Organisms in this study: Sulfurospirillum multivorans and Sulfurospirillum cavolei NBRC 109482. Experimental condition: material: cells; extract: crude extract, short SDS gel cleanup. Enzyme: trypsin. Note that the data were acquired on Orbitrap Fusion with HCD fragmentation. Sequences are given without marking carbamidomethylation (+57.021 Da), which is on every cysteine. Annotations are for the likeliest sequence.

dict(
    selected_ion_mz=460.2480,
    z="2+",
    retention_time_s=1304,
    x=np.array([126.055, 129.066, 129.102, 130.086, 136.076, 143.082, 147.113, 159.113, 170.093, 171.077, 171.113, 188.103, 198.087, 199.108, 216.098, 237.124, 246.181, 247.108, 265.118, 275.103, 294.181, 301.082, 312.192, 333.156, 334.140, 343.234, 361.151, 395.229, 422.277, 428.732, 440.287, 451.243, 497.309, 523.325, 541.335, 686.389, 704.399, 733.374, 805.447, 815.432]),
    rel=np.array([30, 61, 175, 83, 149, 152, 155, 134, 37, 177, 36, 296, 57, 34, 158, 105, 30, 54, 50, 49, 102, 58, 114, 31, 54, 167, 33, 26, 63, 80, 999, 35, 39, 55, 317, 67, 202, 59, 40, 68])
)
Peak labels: y1 at 147.113, y2 at 246.181, y3 at 343.234, y4 at 440.287, y5 at 541.335, y6 at 704.399, y7 at 805.447, b2 at 216.098, y1-H2O at 129.102, y1-NH3 at 130.086, y4-H2O at 422.277, y5-H2O at 523.325, y6-H2O at 686.389, b2-H2O at 198.087, b3-H2O at 361.151, a2 at 188.103, parent-H2O^2 at 451.243, int. TP-CO at 171.113, int. TP at 199.108, int. TY-CO at 237.124, int. TY-H2O at 247.108, int. TY at 265.118, int. PPV at 294.181, int. TPPV at 395.229, immonium Y at 136.076
Match: NTYTPPVK
Conf.: 99%
PTMs: none | Protein: Periplasmic protein (SMUL_0619, A0AA86AK18) | Measured neutral mass: 918.481 Da | Order taken from the database: none